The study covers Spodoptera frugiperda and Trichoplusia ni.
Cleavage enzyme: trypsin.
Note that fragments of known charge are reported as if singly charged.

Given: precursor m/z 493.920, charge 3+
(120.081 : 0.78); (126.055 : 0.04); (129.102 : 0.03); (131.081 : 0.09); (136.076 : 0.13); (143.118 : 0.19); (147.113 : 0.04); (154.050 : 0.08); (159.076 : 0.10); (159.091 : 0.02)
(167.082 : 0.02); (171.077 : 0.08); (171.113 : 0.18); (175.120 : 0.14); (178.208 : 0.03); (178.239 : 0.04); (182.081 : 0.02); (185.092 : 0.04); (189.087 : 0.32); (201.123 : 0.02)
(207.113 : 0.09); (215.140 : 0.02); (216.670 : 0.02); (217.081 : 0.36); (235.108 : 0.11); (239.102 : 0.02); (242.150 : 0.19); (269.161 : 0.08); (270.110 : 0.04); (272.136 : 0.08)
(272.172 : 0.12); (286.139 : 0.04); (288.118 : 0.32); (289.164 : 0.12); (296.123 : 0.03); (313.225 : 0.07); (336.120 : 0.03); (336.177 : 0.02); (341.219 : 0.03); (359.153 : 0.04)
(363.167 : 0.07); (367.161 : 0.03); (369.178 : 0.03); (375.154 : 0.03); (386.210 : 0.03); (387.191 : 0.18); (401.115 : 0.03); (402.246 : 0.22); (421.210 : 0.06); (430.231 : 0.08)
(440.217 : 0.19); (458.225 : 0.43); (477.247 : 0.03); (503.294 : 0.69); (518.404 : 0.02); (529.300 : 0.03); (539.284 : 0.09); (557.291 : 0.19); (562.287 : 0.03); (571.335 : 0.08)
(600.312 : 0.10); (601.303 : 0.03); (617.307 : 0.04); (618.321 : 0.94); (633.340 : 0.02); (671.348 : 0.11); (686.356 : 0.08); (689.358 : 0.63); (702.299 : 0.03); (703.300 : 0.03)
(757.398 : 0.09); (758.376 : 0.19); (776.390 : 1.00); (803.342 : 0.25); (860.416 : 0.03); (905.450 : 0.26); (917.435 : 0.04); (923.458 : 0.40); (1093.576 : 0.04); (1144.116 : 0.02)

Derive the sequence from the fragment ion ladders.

From precursor m/z 493.920 and charge 3+, the neutral mass comes to 1478.738 Da.

y ladder, starting at 19.018 for water plus a proton, read from the C-terminus:
y1 175.120: +156.102 = R
y2 289.164: +114.044 = N
y3 402.246: +113.082 = L/I
y4 503.294: +101.048 = T
y5 618.321: +115.027 = D
y6 689.358: +71.037 = A
y7 776.390: +87.032 = S
y8 923.458: +147.068 = F
y10 1093.576: +170.118 = possibly A + V, or G + L/I (order not shown)
From the last y ion up to MH+: 386.17 = an unresolved gap

Start at 1.007 (a proton) and follow the b series from the N-terminus:
b2 217.081: +216.074 = possibly D + T, or E + S (order not shown)
b3 288.118: +71.037 = A
b4 387.191: +99.073 = V
b5 458.225: +71.034 = A
b6 557.291: +99.066 = V

Reading, N- to C-terminus: [gap 216.074]AVAVFSADTLNR (unresolved stretches are given as masses). Each L may be isoleucine.

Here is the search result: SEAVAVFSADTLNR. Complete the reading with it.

- SE: calculated 216.075, observed 216.074
The peptide's calculated mass is 1478.737 Da.

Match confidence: secure
Peak annotations:
120.081 → imm(F)
131.081 → int. SA-CO
143.118 → int. AV-CO
159.076 → int. SA
171.113 → int. AV
175.120 → y1
189.087 → a2
207.113 → int. FS-CO
215.140 → int. TL
217.081 → b2
235.108 → int. FS
242.150 → int. AVA
270.110 → b3-H2O
272.136 → y2-NH3
288.118 → b3
289.164 → y2
336.177 → y6-H2O²⁺
341.219 → int. AVAV
369.178 → b4-H2O
375.154 → int. SADT
387.191 → b4
402.246 → y3
430.231 → a5
440.217 → b5-H2O
458.225 → b5
503.294 → y4
529.300 → a6
539.284 → b6-H2O
557.291 → b6
600.312 → y5-H2O
601.303 → y5-NH3
618.321 → y5
671.348 → y6-H2O
686.356 → b7-H2O
689.358 → y6
758.376 → y7-H2O
776.390 → y7
905.450 → y8-H2O
923.458 → y8
1093.576 → y10